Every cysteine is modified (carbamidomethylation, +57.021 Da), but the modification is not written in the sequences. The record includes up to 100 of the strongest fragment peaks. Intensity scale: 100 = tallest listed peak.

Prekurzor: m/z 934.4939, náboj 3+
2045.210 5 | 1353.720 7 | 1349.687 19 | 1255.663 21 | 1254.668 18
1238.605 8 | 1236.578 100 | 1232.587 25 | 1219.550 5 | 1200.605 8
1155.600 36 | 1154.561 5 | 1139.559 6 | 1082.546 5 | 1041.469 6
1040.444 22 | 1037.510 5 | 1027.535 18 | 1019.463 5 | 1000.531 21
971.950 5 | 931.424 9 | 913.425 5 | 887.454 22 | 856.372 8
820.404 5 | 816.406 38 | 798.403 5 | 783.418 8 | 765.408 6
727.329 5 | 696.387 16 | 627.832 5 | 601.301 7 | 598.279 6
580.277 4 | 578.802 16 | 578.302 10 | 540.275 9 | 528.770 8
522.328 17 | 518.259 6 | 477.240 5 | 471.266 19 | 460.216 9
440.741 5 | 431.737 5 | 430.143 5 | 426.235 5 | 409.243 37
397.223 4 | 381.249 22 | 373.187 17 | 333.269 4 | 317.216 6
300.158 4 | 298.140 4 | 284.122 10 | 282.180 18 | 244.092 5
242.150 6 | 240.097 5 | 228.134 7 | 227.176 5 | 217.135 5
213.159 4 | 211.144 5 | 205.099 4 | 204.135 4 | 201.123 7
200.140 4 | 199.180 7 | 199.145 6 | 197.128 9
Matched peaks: 1040.444 (y9), 1236.578 (y11), 397.223 (b3), 696.387 (b5), 783.418 (b6), 1027.535 (b8), 1155.600 (b9), 1254.668 (b10), 1353.720 (b11), 200.140 (y2-H2O), 201.123 (y2-NH3), 1219.550 (y11-NH3), 765.408 (b6-H2O), 373.187 (internal PFQ), 460.216 (internal SPFQ), 598.279 (internal PVGSEQ), 1255.663 (b10 13C)
Putative IDs:
1. WPLWLSPFQVVVIPVGSEQEEYAK (prob. 0.80)
2. PWLWLSPFQVVVIPVGSEQEEYAK (prob. 0.05)
Two adjacent residues could be the other way round.
Neutral mass: 2800.460 Da

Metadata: Source organism: Homo sapiens. Cleaved with trypsin. MS/MS on Q Exactive, fragmentation by HCD.